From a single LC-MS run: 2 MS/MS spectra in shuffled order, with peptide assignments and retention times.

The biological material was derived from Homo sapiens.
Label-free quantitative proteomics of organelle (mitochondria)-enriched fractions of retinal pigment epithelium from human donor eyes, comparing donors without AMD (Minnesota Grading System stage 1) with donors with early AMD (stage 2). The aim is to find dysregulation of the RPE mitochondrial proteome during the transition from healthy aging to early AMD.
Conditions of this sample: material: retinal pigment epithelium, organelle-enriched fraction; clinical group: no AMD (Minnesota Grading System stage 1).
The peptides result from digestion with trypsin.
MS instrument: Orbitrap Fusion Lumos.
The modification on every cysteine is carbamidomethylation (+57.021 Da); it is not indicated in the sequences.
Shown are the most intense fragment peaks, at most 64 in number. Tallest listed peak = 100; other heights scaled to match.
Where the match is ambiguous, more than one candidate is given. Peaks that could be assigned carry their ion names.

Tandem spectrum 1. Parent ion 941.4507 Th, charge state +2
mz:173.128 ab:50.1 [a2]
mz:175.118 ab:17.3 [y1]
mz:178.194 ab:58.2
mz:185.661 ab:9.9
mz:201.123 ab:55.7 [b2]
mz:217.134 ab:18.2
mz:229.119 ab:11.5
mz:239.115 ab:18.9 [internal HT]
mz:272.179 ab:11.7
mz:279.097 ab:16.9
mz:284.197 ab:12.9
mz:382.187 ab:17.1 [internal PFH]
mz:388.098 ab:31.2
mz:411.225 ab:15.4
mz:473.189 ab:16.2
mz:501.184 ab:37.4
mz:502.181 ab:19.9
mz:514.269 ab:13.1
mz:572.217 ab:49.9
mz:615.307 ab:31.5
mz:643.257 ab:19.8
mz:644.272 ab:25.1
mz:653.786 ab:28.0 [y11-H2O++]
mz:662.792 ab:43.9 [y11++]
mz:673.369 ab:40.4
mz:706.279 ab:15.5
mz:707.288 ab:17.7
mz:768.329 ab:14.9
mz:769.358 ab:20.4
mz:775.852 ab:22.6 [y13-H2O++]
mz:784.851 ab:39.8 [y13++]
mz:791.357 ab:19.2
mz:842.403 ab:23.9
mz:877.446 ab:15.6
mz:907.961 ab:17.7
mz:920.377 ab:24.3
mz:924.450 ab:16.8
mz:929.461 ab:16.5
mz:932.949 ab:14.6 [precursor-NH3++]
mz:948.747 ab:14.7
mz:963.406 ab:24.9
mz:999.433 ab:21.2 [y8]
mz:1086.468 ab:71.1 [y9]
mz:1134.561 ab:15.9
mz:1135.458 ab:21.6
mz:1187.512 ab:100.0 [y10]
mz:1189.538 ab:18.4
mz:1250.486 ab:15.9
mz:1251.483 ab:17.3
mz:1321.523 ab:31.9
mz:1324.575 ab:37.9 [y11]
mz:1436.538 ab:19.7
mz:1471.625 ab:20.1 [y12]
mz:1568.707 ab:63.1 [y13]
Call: TVLPFHTSTEMFQGMR (0.99)
Retention time: 91.8 min

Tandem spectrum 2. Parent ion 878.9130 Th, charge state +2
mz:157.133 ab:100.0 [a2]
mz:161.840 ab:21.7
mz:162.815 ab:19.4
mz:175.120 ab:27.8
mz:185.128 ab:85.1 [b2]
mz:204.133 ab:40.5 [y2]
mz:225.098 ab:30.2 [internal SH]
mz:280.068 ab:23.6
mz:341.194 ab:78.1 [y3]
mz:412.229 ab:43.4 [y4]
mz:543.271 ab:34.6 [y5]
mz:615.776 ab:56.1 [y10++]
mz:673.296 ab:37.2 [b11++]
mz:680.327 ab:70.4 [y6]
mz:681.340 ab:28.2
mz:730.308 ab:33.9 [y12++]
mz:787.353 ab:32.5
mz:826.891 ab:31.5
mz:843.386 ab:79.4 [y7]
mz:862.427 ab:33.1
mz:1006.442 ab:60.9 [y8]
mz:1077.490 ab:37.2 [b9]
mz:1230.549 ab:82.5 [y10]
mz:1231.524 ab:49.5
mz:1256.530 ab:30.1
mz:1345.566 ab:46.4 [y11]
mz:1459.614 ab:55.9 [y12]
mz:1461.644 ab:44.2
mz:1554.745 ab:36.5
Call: ALLNN[Deamidated]SHYYHMAHGK (0.98)
Retention time: 33.7 min